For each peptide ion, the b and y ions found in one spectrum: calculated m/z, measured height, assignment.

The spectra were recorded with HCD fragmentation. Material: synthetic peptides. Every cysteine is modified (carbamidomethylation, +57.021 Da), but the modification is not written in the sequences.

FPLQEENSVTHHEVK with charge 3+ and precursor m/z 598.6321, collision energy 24
[147.113,18] <y1>
[245.128,27] <b2>
[246.181,47] <y2>
[325.174,5] <y5++>
[358.213,9] <b3>
[375.224,4] <y3>
[375.698,13] <y6++>
[425.233,3] <y7++>
[468.749,3] <y8++>
[486.271,6] <b4>
[512.283,12] <y4>
[525.770,7] <y9++>
[590.291,12] <y10++>
[615.314,3] <b5>
[641.807,5] <b11++>
[649.342,12] <y5>
[654.813,29] <y11++>
[710.336,24] <b12++>
[718.842,39] <y12++>
[744.356,4] <b6>
[750.389,33] <y6>
[774.857,65] <b13++>
[775.384,100] <y13++>
[823.910,39] <y14++>
[824.392,53] <b14++>
[849.458,4] <y7>
[858.399,4] <b7>
[936.490,2] <y8>
[945.431,9] <b8>
[1044.500,2] <b9>
[1050.533,1] <y9>
[1145.547,1] <b10>
[1282.606,1] <b11>
[1308.618,1] <y11>

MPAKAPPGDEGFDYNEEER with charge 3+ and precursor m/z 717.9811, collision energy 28
[175.119,8] <y1>
[229.101,6] <b2>
[298.665,1] <b6++>
[300.138,8] <b3>
[304.162,13] <y2>
[347.191,1] <b7++>
[420.180,5] <y6++>
[428.233,8] <b4>
[433.204,23] <y3>
[433.215,23] <b9++>
[477.694,1] <y7++>
[497.737,19] <b10++>
[499.270,19] <b5>
[526.247,30] <b11++>
[551.228,12] <y8++>
[562.247,18] <y4>
[579.739,6] <y9++>
[596.323,7] <b6>
[599.782,16] <b12++>
[644.260,4] <y10++>
[657.295,33] <b13++>
[676.290,54] <y5>
[738.827,5] <b14++>
[750.397,4] <b8>
[778.810,8] <y13++>
[795.848,4] <b15++>
[827.337,45] <y14++>
[839.353,58] <y6>
[860.370,2] <b16++>
[862.855,4] <y15++>
[865.424,11] <b9>
[926.903,4] <y16++>
[954.380,100] <y7>
[962.421,15] <y17++>
[994.466,12] <b10>
[1010.948,51] <y18++>
[1051.488,28] <b11>
[1101.448,19] <y8>
[1158.470,32] <y9>
[1198.556,3] <b12>
[1287.512,5] <y10>
[1313.583,4] <b13>
[1459.561,1] <y12>
[1653.666,3] <y14>

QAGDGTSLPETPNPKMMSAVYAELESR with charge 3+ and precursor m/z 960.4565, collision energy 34
[175.119,24] <y1>
[200.103,27] <b2>
[257.124,7] <b3>
[262.151,40] <y2>
[372.151,7] <b4>
[391.194,8] <y3>
[504.278,30] <y4>
[617.253,5] <b7>
[633.320,15] <y5>
[704.357,28] <y6>
[730.337,9] <b8>
[757.871,5] <y13++>
[806.397,41] <y14++>
[867.421,61] <y7>
[911.945,34] <y16++>
[962.469,30] <y17++>
[966.489,36] <y8>
[1037.526,29] <y9>
[1075.516,100] <y19++>
[1124.558,58] <y10>
[1132.058,13] <y20++>
[1175.574,8] <y21++>
[1254.609,7] <y23++>
[1255.599,63] <y11>
[1340.633,8] <y25++>
[1386.639,65] <y12>
[1514.734,9] <y13>
[1611.787,42] <y14>
[1725.830,8] <y15>
[1822.883,18] <y16>

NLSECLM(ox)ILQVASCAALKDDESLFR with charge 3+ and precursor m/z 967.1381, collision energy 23
[175.119,12] <y1>
[228.134,100] <b2>
[315.166,20] <b3>
[444.209,18] <b4>
[766.373,17] <y6>
[791.880,26] <y14++>
[841.414,31] <y15++>
[864.359,14] <b7>
[905.444,34] <y16++>
[961.986,45] <y17++>
[1018.528,37] <y18++>
[1092.045,53] <y19++>
[1148.587,35] <y20++>
[1189.555,12] <b21++>
[1228.603,17] <y21++>
[1293.124,24] <y22++>
[1336.640,53] <y23++>

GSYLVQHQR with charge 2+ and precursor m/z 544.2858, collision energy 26
[145.061,6] <b2>
[175.119,21] <y1>
[303.178,26] <y2>
[308.124,43] <b3>
[334.185,7] <y5++>
[390.727,32] <y6++>
[421.208,41] <b4>
[440.236,50] <y3>
[472.259,51] <y7++>
[515.775,17] <y8++>
[520.277,17] <b5>
[568.295,92] <y4>
[667.363,100] <y5>
[780.448,31] <y6>
[785.394,10] <b7>
[913.453,7] <b8>

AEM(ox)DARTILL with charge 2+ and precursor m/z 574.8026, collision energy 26
[132.102,24] <y1>
[201.087,21] <b2>
[245.186,51] <y2>
[345.647,1] <b6++>
[348.122,6] <b3>
[396.171,19] <b7++>
[452.713,28] <b8++>
[463.149,2] <b4>
[474.763,10] <y8++>
[509.255,19] <b9++>
[534.186,1] <b5>
[539.284,4] <y9++>
[615.419,6] <y5>
[686.456,9] <y6>
[690.288,6] <b6>
[791.335,28] <b7>
[801.483,25] <y7>
[904.419,100] <b8>
[948.518,35] <y8>
[1017.503,30] <b9>

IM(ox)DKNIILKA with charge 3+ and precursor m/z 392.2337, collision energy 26
[166.121,1] <y3++>
[218.150,100] <y2>
[222.663,9] <y4++>
[252.628,1] <b4++>
[261.127,18] <b2>
[279.205,5] <y5++>
[309.649,8] <b5++>
[331.234,96] <y3>
[336.226,1] <y6++>
[366.191,14] <b6++>
[376.154,10] <b3>
[400.274,7] <y7++>
[422.733,3] <b7++>
[444.318,67] <y4>
[457.787,29] <y8++>
[479.276,1] <b8++>
[504.249,16] <b4>
[531.305,77] <y9++>
[543.323,1] <b9++>
[557.402,15] <y5>
[618.292,44] <b5>
[671.445,6] <y6>
[731.376,38] <b6>
[799.540,1] <y7>
[844.460,18] <b7>
[914.567,1] <y8>
[957.544,1] <b8>

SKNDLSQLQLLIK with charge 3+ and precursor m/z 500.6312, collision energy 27
[147.113,28] <y1>
[187.144,1] <y3++>
[216.134,10] <b2>
[223.106,5] <b4++>
[243.686,1] <y4++>
[260.197,25] <y2>
[279.648,7] <b5++>
[307.715,3] <y5++>
[323.164,17] <b6++>
[330.177,2] <b3>
[364.257,13] <y6++>
[373.281,19] <y3>
[387.193,11] <b7++>
[428.287,5] <y7++>
[443.735,7] <b8++>
[445.204,41] <b4>
[471.803,5] <y8++>
[486.365,42] <y4>
[507.764,6] <b9++>
[558.288,40] <b5>
[564.306,8] <b10++>
[614.424,82] <y5>
[620.848,3] <b11++>
[642.880,1] <y11++>
[645.320,16] <b6>
[706.927,2] <y12++>
[727.508,100] <y6>
[773.379,37] <b7>
[855.566,26] <y7>
[886.463,5] <b8>
[942.598,13] <y8>
[1014.521,4] <b9>
[1055.682,1] <y9>
[1127.605,3] <b10>
[1240.690,3] <b11>

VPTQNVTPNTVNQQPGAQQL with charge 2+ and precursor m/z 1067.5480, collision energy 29
[132.102,2] <y1>
[260.160,5] <y2>
[388.219,4] <y3>
[540.278,10] <b5>
[613.330,100] <y6>
[639.346,10] <b6>
[740.394,13] <b7>
[741.389,4] <y7>
[1052.537,5] <b10>
[1151.605,8] <b11>
[1393.707,5] <b13>
[1394.702,5] <y13>
[1521.766,9] <b14>

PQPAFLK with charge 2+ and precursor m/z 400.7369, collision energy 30
[147.113,18] <y1>
[226.119,58] <b2>
[260.197,15] <y2>
[288.181,2] <y5++>
[394.208,4] <b4>
[407.265,14] <y3>
[478.302,7] <y4>
[541.277,6] <b5>
[575.355,100] <y5>
[654.361,1] <b6>
[703.414,4] <y6>